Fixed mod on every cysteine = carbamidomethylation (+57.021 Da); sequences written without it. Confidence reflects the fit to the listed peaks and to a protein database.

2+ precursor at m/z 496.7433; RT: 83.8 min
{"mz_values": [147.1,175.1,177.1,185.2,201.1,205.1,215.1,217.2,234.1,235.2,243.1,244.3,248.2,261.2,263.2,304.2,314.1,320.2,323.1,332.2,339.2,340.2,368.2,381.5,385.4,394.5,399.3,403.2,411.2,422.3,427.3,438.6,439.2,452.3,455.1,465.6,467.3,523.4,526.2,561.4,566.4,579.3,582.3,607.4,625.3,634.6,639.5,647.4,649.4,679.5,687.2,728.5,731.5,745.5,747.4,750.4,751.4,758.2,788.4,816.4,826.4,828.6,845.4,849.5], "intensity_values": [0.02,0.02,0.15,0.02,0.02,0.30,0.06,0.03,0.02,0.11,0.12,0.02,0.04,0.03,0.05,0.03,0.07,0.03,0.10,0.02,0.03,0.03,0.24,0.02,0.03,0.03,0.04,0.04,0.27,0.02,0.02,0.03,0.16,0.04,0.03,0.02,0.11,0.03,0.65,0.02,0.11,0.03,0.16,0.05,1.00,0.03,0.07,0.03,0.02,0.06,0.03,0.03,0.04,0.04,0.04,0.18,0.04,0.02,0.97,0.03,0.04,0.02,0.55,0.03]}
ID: FGYVDYTK (confidence 99%)
Mods: none; Molecular formula: C48H65N9O14; Share of listed intensity explained: 70%; Source protein: Alba family protein (CGC20_17395, A0A3Q8I9F4); Protein positions: 20-27; Neutral mass: 991.472 Da; Residues whose order the peaks leave open: none
Annotated peaks:
147.1,y1
177.1,a2
205.1,b2
248.2,y2
340.2,a3
368.2,b3
411.2,y3
439.2,a4
467.3,b4
526.2,y4
582.3,b5
625.3,y5
745.5,b6
788.4,y6
845.4,y7

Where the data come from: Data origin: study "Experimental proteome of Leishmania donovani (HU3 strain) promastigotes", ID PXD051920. Organism of origin: Leishmania donovani. Experimental condition: strain: HU3; material: promastigote cells; time: mid-logarithmic growth phase; medium: RPMI with 10% fetal bovine serum and hemin. Proteolysis was carried out with trypsin. Which instrument? LTQ Orbitrap Velos. Fragment tolerance: 0.5 m/z.